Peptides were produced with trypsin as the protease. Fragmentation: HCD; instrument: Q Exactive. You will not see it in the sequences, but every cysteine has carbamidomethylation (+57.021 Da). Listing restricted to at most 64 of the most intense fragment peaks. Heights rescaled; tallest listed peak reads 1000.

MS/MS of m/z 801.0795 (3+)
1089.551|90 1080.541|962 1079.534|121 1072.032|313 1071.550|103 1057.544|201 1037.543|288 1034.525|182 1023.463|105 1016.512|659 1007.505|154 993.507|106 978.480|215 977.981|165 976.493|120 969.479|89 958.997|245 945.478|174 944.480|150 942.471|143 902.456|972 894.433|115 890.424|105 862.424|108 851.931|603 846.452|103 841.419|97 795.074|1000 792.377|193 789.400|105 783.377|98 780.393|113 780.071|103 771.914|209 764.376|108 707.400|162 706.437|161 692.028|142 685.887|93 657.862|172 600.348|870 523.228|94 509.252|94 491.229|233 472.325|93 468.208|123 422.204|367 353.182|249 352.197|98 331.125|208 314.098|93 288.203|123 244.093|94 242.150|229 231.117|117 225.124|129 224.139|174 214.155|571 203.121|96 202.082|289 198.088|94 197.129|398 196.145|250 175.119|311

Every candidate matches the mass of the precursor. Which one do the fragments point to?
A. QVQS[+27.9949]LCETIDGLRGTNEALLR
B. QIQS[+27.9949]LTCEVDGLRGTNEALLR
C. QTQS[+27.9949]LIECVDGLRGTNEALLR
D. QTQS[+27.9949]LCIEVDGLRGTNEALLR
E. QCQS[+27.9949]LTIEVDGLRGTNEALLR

B, that is, QIQS[+27.9949]LTCEVDGLRGTNEALLR. Matched fragment ions of the b and y series: 5 for A, 13 for B, 7 for C, 7 for D and 7 for E.

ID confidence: 90%
Fragment assignments:
m/z 175.12: y1
m/z 214.16: a2
m/z 224.14: b2-H2O
m/z 225.12: b2-NH3
m/z 242.15: b2
m/z 244.09: QS[+27.9949] internal
m/z 288.20: y2
m/z 352.20: b3-H2O
m/z 353.18: b3-NH3
m/z 468.21: b4-NH3
m/z 472.33: y4
m/z 600.35: y11++
m/z 657.86: y12++
m/z 707.40: y13++
m/z 771.91: y14++
m/z 795.07: parent-H2O+++
m/z 851.93: y15++
m/z 902.46: y16++
m/z 959.00: y17++
m/z 1007.51: y18-H2O++
m/z 1016.51: y18++
m/z 1072.03: y19-NH3++
m/z 1080.54: y19++